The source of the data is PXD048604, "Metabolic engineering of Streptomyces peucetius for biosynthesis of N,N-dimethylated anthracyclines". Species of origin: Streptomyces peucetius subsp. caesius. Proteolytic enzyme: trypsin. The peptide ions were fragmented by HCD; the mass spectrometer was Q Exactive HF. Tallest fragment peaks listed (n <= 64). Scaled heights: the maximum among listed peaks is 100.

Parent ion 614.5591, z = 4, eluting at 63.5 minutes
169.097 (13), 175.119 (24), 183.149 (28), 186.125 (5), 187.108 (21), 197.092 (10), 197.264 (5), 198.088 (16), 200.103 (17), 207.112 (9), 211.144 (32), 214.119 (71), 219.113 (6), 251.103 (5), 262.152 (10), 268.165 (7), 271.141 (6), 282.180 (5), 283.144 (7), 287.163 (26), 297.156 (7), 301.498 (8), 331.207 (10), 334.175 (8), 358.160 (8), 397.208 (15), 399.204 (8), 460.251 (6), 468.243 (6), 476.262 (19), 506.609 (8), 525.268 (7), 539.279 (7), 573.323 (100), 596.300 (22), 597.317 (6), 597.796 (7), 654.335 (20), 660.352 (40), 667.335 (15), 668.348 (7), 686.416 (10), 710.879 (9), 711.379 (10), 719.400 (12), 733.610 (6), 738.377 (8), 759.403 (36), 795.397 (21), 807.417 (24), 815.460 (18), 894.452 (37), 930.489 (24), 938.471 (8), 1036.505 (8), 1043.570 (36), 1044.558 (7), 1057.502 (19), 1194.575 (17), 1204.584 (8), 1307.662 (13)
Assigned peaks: 175.119 = y1 +R | 476.262 = y4 +AMV | 573.323 = y5 +P | 287.163 = y5++ | 660.352 = y6 +S | 807.417 = y7 +F | 894.452 = y8 +S | 1057.502 = y9 +Y | 1204.584 = y10 +F | 539.279 = b6 | 667.335 = b8 +AG | 738.377 = b9 +A | 200.103 = internal-AGA | 268.165 = internal-PLG | 271.141 = internal-AAQ | 282.180 = internal-APL | 397.208 = internal-PLGE | 399.204 = internal-PAMV | 468.243 = internal-PLGEA | 525.268 = internal-PLGEAG
Best match: AAPLGEAGAAQVGSAFYSFSPAMVR (90%)
Monoisotopic mass: 2454.2002 Da; Mass error: +2.9 ppm; Bonds covered: 11 of 24; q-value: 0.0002; Neutral mass: 2454.207 Da
Probably mixed in: VNIPLLSAAMDKVTESR (3+), giving 214.119 = b2 | 262.152 = y2 | 719.400 = y6 | 1036.505 = y9 | 1194.575 = y11 | 1307.662 = y12